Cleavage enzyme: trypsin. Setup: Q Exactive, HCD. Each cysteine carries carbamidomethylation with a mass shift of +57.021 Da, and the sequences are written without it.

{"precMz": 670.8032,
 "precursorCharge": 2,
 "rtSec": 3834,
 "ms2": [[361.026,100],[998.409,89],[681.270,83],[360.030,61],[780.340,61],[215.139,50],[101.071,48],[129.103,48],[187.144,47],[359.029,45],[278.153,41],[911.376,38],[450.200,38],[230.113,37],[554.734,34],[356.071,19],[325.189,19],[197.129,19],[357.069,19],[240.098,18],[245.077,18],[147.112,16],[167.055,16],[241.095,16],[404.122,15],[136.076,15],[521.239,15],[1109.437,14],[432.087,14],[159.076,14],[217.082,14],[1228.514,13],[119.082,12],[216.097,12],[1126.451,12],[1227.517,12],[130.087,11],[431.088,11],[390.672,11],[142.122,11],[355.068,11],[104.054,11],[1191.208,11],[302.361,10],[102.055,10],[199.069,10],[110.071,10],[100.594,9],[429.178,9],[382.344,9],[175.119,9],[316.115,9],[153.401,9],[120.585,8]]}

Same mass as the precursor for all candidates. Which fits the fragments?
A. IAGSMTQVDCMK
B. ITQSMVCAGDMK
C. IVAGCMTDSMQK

B, ITQSMVCAGDMK. Matched b and y ions: 5 for A, 11 for B and 2 for C.

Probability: 99%
Labelled peaks:
998.41 → y(9)
681.27 → y(6)
780.34 → y(7)
215.14 → b(2)
101.07 → immonium Q
129.10 → y(1)-H2O
187.14 → a(2)
278.15 → y(2)
911.38 → y(8)
450.20 → y(4)
230.11 → internal TQ
554.73 → y(10)-H2O²⁺
325.19 → b(3)-H2O
197.13 → b(2)-H2O
147.11 → y(1)
404.12 → internal CAGD
521.24 → y(5)
1109.44 → y(10)-NH3
1228.51 → y(11) 13C
216.10 → internal QS
1227.52 → y(11)
130.09 → y(1)-NH3
390.67 → y(7)²⁺
104.05 → immonium M